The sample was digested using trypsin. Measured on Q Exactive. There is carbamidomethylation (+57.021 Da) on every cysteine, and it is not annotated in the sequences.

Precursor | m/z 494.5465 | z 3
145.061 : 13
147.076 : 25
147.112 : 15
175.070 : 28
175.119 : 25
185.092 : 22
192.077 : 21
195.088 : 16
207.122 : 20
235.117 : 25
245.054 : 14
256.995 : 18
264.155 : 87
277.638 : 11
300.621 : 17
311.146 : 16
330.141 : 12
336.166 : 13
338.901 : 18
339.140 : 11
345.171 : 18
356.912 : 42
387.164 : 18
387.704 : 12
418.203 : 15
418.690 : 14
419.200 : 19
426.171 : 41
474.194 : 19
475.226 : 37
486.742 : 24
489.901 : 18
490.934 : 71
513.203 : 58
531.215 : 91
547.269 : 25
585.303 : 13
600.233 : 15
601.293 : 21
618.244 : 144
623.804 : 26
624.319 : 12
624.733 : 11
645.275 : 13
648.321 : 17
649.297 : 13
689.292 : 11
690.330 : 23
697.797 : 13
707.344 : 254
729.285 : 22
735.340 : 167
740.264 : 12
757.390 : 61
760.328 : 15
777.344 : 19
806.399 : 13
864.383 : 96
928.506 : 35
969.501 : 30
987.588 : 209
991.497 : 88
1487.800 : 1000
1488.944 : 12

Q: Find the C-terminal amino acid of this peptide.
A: S, serine.

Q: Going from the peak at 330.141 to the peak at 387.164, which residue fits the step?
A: The gap comes to 57.023. The residue that fits is glycine (G), residue mass 57.021.

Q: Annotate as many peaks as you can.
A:
mz,ion
707.344,a7
735.340,b7
618.244,y7
864.383,b8
531.215,y6
513.203,y6-H2O
475.226,b5
175.070,b2
147.076,a2
729.285,y8-H2O
474.194,y5
387.164,y4
300.621,y7-H2O(2+)
600.233,y7-H2O
418.203,b4
697.797,y14(2+)
645.275,b13(2+)
330.141,y3
689.292,y14-NH3(2+)
277.638,b6-H2O(2+)
339.140,int(GSGH)

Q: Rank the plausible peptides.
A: {"SSSRGPYESGSGHSS": "very strong"}